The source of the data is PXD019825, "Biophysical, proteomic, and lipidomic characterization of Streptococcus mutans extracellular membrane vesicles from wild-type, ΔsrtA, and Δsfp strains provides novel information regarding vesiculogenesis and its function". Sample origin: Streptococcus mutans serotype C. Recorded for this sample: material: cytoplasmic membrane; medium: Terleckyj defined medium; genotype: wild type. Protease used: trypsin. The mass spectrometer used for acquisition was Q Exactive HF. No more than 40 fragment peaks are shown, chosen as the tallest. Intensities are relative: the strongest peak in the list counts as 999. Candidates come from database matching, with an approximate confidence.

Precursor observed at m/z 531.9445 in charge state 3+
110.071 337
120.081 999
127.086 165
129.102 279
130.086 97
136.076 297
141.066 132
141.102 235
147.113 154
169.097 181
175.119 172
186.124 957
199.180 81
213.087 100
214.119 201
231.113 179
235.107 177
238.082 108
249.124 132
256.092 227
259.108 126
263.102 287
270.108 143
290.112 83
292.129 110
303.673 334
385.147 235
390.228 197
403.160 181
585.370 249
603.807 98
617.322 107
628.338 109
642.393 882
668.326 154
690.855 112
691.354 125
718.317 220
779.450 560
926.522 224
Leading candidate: NVFGSYFHGPILSR, probability 0.99
Mods: none | Theoretical neutral mass: 1592.8100 Da | Mass error: +1.1 ppm | Matched intensity: 57% | Bonds covered: 7 of 13 | Protein match: Lipid II isoglutaminyl synthase (glutamine-hydrolyzing) subunit GatD (gatD, A0AAX1K316) | Position in protein: 200-213 | Observed mass: 1592.812 Da | Order not fixed by the main ion series: N1-V2, G4-Y6, P10-S13
Peak labels: 175.119 = y1 | 585.370 = y5 | 642.393 = y6 | 779.450 = y7 | 390.228 = y7 2+ | 926.522 = y8 | 617.322 = y11 2+ | 690.855 = y12 2+ | 214.119 = b2 | 186.124 = a2 | 292.129 = internal FGS | 110.071 = Imm-H | 120.081 = Imm-F | 136.076 = Imm-Y | 691.354 = y12 2+ 13C